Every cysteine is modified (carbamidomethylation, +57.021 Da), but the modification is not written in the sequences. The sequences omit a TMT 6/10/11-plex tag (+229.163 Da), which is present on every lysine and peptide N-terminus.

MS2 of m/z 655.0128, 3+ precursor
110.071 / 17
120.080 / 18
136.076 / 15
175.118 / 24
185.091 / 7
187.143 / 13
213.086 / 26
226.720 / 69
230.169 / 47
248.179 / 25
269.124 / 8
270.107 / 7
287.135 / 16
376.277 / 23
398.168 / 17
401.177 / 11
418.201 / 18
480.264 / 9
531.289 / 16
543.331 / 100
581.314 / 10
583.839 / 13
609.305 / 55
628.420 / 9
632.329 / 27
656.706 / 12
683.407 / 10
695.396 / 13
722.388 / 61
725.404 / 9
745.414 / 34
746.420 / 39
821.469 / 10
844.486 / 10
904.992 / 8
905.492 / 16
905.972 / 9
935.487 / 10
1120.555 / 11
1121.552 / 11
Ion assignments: 175.118 y1+ +R | 418.201 y4+ +GGE | 531.289 y5+ +I | 632.329 y6+ +T | 745.414 y7+ +I | 844.486 y8+ +V | 480.264 b2+ +SY | 609.305 b3+ +E | 722.388 b4+ +L | 287.135 y2-NH3+ | 401.177 y4-NH3+ | 581.314 a3+ | 270.107 PDG internal | 398.168 PDGQ internal | 136.076 imm Y | 230.169 cleaved tag
Top candidate: SYELPDGQVITIGGER
Estimated confidence: confident, 99%
PTMs: only the fixed ones
Calculated monoisotopic mass: 1962.0261 Da
Mass error: -4.9 ppm
Cleavages seen: 9 of 15
Protein: Actin-11 (ACT11, P53496)
Protein positions: 241-256
Taxon: Arabidopsis thaliana
Precursor neutral mass: 1962.017 Da
Order not shown by the fragments: S1-Y2, P5-Q8, G13-E15

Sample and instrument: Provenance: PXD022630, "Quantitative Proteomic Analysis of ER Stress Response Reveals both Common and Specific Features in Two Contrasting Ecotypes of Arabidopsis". Source species: Arabidopsis thaliana. Sample conditions: material: whole seedlings. Protease for the digest: trypsin. Instrument = Q Exactive; fragmentation = HCD.